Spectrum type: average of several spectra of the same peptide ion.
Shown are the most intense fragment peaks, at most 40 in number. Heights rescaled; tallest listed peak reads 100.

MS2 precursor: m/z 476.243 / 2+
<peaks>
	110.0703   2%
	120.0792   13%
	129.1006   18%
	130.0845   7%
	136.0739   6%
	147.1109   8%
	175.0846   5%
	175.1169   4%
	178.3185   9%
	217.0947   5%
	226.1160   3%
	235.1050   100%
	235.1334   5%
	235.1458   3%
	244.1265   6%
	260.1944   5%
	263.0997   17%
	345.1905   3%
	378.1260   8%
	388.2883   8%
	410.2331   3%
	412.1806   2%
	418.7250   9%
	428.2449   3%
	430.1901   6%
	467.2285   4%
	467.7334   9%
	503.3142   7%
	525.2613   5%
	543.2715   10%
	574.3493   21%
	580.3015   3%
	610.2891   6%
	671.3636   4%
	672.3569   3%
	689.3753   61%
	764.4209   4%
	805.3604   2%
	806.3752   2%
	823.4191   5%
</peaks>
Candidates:
* DFDADKLK - 99%
Modified residues: none | Calculated mass: 950.4709 Da | Protein match: Large ribosomal subunit protein uL1 (rplA, P0A7L0) | Organism: Escherichia coli | Order not fixed by the main ion series: none
Assignments: {"235.11": "a2", "689.38": "y6", "574.35": "y5", "129.10": "y1-H2O", "263.10": "b2", "120.08": "Imm-F", "418.73": "y7^2+", "378.13": "b3", "388.29": "y3", "147.11": "y1", "503.31": "y4", "130.08": "y1-NH3", "430.19": "internal DADK", "244.13": "internal DK", "260.19": "y2", "671.36": "y6-H2O", "467.23": "prec-H2O^2+", "672.36": "y6-H2O iso1", "345.19": "y6^2+", "428.24": "internal ADKL", "805.36": "b7", "806.38": "b7 iso1"}

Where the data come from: In terms of species, the sample is from Escherichia coli. Ion dissociation was performed by HCD.